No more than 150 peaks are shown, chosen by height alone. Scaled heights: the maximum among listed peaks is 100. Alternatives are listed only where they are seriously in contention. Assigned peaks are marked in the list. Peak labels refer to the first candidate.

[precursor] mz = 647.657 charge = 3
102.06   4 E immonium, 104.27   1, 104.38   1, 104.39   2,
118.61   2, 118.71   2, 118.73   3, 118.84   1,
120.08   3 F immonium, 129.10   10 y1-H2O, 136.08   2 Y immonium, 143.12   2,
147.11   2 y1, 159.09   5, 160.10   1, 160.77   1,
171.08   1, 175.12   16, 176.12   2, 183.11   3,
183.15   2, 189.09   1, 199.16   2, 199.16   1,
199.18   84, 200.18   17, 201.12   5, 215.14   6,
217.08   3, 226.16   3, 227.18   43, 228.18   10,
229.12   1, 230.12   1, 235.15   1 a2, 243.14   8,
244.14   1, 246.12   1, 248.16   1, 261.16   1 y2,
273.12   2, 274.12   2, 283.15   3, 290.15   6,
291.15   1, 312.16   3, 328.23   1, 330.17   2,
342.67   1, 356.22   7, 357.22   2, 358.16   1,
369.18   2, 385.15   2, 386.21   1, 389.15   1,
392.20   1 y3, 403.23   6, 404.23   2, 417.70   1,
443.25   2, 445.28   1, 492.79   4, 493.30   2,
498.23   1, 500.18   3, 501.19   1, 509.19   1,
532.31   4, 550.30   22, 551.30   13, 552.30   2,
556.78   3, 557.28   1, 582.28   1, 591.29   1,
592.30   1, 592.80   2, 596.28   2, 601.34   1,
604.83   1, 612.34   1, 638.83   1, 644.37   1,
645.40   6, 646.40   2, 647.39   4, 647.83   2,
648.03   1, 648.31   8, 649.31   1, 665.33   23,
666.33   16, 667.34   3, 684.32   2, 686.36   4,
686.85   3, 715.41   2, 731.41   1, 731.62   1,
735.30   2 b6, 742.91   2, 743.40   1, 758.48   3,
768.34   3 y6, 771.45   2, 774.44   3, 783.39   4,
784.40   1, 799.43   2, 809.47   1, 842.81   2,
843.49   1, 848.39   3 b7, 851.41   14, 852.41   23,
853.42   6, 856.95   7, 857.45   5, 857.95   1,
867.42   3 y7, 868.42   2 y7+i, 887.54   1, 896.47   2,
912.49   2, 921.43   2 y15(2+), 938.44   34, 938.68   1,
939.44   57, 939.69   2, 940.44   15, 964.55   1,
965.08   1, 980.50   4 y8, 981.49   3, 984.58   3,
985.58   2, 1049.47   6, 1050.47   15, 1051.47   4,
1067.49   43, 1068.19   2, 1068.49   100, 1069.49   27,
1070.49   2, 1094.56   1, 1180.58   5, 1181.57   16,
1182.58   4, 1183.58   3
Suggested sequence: VYDENNLLIVDNFMNK
Estimated confidence: probable, 90%
Molecular formula: C86H133N21O28S | Theoretical neutral mass: 1939.9350 Da | Backbone bonds with an ion: 9 of 15 | Species: Acididesulfobacillus acetoxydans | Residues the ladder does not order: Y2-N6, D11-F13
Likely interfering peptide: LLESWDFLDR (2+), giving y1 = 175.12 | b2 = 227.18 | y2 = 290.15 | b3 = 356.22 | y3 = 403.23 | b4 = 443.25 | y4 = 550.30 | y6 = 851.41 | y7 = 938.44 | y8 = 1067.49 | y9 = 1180.58

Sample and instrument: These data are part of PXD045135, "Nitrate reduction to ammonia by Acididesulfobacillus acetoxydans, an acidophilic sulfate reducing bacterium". Species: Acididesulfobacillus acetoxydans. Conditions of this sample: strain: DSM 29876; material: cells; medium: anoxic basal medium with glycerol and yeast extract; time: mid-exponential phase; treatment: nitrate as electron acceptor (20 mM nitrate). enzyme=trypsin. Instrument: Orbitrap Exploris 480, HCD.